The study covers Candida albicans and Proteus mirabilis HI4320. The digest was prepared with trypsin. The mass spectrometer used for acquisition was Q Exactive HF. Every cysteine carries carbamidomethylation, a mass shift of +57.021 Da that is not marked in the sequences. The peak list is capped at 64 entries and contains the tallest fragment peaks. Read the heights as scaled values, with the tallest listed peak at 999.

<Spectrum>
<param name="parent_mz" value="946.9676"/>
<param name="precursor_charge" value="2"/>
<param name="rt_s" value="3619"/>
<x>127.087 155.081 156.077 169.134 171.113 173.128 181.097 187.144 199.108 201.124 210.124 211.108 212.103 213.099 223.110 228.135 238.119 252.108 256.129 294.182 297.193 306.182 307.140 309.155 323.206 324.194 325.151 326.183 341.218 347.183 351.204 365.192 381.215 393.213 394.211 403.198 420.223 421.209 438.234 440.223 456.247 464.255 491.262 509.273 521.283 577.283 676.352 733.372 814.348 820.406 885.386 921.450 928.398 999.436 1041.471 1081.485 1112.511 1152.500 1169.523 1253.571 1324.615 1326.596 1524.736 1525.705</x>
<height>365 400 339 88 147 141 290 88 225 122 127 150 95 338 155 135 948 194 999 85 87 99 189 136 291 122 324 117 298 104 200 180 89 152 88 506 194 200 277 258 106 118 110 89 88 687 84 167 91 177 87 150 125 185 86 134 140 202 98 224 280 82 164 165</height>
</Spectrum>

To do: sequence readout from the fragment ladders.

Given a precursor m/z of 946.9676 and a charge of 2+, the neutral mass equals 1891.921 Da.

y ions in order from the C-terminus, measured from water plus a proton (19.018):
y1 156.077: +137.059 = H
y2 213.099: +57.022 = G
y3 326.183: +113.084 = L/I
y4 440.223: +114.040 = N
y5 577.283: +137.060 = H
y6 676.352: +99.069 = V
y7 733.372: +57.020 = G
y8 820.406: +87.034 = S
y9 921.450: +101.044 = T
y10 1081.485: +160.035 = C(+57.02)
y12 1253.571: +172.086 = maybe A + T; order not shown
y13 1324.615: +71.044 = A
y15 1524.736: +200.121 = maybe L/I + S, or T + V; order not shown
Remaining mass between the last y ion and MH+: 368.19 = an unresolved gap

From a start of one proton (1.007), the b ions read from the N-terminal end:
b2 155.081: +154.074 = maybe G + P; order not shown
b3 256.129: +101.048 = T
b5 456.247: +200.118 = maybe L/I + S, or T + V; order not shown

The complement of y 1524.736 lies 113.07 from b 256.129: L/I
The complement of y 1524.736 lies 87.05 from b 456.247: S
The complement of y 1324.615 lies 113.07 from b 456.247: L/I

Together the steps give [154.074 Da]TLSLA[172.086 Da]CTSGVHNLGH, with each open stretch written as its mass. Leu and Ile weigh the same, so both are written L.

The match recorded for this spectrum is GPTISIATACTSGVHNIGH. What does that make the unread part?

154.074 Da is GP, whose residues add up to 154.074.
172.086 Da is TA, whose residues add up to 172.085.
Its calculated mass is 1891.921 Da, and the precursor gives 1891.921.

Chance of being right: 99%
Annotation:
127.087  a2
155.081  b2
156.077  y1
171.113  internal IG
173.128  internal IS-CO
181.097  internal PT-H2O
199.108  internal PT
201.124  internal IS
213.099  y2
228.135  a3
238.119  b3-H2O
252.108  internal HN
256.129  b3
326.183  y3
351.204  b4-H2O
365.192  internal HNI
438.234  b5-H2O
440.223  y4
456.247  b5
577.283  y5
676.352  y6
733.372  y7
820.406  y8
921.450  y9
1081.485  y10
1253.571  y12
1324.615  y13
1524.736  y15